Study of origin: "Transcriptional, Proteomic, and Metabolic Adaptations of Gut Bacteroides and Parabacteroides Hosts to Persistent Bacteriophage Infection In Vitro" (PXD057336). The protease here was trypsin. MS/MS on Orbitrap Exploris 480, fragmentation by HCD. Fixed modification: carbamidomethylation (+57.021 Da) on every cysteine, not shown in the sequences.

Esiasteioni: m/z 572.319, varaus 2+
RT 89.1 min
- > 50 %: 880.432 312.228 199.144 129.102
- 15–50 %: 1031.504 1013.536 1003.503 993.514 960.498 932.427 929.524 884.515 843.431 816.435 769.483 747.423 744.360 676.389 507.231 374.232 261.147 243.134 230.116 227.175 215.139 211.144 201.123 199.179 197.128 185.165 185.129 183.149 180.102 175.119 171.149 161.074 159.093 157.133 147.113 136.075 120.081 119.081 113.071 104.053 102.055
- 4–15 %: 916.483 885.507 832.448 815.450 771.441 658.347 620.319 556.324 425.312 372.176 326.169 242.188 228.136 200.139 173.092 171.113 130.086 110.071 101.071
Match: [-17.0265]-QLTAADISLTK - moderate
Peak identities: 147.113 [y1]; 676.389 [y6]; 747.423 [y7]; 326.169 [b3]; 129.102 [y1-H2O]; 130.086 [y1-NH3]; 197.128 [a2]; 101.071 [immonium Q]